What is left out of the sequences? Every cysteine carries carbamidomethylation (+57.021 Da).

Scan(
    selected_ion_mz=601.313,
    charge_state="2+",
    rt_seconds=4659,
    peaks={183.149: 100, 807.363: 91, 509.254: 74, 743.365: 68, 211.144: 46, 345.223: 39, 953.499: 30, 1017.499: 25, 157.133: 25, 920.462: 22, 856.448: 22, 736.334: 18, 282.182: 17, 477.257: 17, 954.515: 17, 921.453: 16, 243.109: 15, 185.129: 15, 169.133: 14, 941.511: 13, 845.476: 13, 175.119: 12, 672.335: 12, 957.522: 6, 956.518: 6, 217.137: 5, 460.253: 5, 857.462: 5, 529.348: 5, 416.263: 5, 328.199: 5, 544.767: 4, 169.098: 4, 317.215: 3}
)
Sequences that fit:
1. IAPIAM[+15.9949]EDGLR (99%)
Modified residues: oxidation on M6
Molecular formula: C51H88N14O17S
Matched intensity: 84%
Backbone bonds with an ion: 8 of 10
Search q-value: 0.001
Specificity: one end was not made by the enzyme
Residues whose order the peaks leave open: M6-E7, G9-L10
Interpreted peaks:
175.119 → y1
345.223 → y3
460.253 → y4
736.334 → y6
807.363 → y7
920.462 → y8
1017.499 → y9
509.254 → y9++
544.767 → y10++
185.129 → b2
282.182 → b3
328.199 → y3-NH3
672.335 → y6-CH4SO
743.365 → y7-CH4SO
856.448 → y8-CH4SO
953.499 → y9-CH4SO
477.257 → y9-CH4SO++
157.133 → a2
169.098 → internal AP
183.149 → internal PI-CO
211.144 → internal PI

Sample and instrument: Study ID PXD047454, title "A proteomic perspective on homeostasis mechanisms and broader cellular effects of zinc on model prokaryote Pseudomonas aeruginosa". The biological source of the sample is Pseudomonas aeruginosa PAO1. Sample conditions: material: cells; medium: M9 minimal medium; time: 16 h (mid-log phase). The digest was prepared with trypsin. Instrument = Q Exactive.